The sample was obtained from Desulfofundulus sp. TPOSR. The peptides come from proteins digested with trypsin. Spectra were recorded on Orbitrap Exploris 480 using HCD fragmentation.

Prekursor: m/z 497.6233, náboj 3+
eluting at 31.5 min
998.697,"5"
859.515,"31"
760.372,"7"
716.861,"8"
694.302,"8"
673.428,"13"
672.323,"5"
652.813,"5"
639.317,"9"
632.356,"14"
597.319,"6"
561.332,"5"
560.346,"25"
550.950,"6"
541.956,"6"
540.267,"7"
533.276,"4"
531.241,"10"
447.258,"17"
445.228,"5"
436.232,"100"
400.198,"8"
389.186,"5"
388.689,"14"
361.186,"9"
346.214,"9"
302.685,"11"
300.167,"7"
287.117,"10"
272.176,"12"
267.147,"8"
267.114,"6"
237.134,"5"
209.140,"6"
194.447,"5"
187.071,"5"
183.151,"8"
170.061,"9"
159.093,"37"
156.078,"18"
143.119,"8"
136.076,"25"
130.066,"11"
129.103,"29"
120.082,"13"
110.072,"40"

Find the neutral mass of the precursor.
The neutral mass is 1489.848 Da, from (m/z − 1.00728) × 3.

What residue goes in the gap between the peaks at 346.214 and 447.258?
Observed 101.044, residue mass 101.048, matched to threonine (T).

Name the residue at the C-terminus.
Lysine, i.e. K.

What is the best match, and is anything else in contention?
HALNPVWIITAQK (very high)

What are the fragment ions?
346.214: y3
447.258: y4
560.346: y5
673.428: y6
859.515: y7
436.232: b4
267.147: b5^2
632.356: b6
129.103: y1-H2O
110.072: Imm-H
159.093: Imm-W